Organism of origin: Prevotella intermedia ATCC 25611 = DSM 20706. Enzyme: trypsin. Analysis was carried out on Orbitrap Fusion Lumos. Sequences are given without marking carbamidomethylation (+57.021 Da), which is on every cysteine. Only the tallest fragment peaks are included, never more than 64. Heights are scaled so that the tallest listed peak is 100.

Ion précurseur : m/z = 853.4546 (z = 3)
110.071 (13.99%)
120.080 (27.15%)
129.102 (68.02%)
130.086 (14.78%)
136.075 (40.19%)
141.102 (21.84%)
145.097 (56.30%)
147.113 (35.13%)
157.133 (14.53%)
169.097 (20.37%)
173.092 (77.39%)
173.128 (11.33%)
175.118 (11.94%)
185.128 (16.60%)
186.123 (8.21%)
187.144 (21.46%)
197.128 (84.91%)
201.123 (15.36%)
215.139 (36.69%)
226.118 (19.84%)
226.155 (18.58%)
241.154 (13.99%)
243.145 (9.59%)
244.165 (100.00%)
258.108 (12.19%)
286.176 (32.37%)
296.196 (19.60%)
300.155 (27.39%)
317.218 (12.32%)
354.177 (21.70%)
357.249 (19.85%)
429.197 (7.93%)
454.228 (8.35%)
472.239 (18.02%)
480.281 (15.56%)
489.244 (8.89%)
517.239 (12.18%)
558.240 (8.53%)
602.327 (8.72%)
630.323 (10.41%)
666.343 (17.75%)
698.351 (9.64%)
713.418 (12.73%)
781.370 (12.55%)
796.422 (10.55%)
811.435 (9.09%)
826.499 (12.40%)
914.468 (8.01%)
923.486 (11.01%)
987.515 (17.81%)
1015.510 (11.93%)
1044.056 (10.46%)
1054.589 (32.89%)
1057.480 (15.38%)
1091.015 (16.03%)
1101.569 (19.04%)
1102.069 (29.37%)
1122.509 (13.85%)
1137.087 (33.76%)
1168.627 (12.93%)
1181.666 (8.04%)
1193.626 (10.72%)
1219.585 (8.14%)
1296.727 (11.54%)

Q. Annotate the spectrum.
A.
147.113: y1
244.165: y2
357.249: y3
713.418: y6
826.499: y7
1054.589: y9
1168.627: y10
1296.727: y11
987.515: y16²⁺
1044.056: y17²⁺
1137.087: y19²⁺
1193.626: y20²⁺
173.092: b2
286.176: b3
472.239: b5
1101.569: b19²⁺
129.102: y1-H2O
130.086: y1-NH3
226.155: y2-H2O
454.228: b5-H2O
914.468: b16-H2O²⁺
145.097: a2
157.133: AI-CO internal
185.128: AI internal
243.145: KN internal
258.108: EQ internal
300.155: IAD internal
429.197: ADIE internal
698.351: PMIEQV internal
136.075: imm Y
1102.069: b19²⁺ isotope

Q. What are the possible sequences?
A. {"TAIADIEEQYKKNPMIEQVLPK": 0.99}

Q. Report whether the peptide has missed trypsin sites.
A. 2, C-terminal to K11 and K12.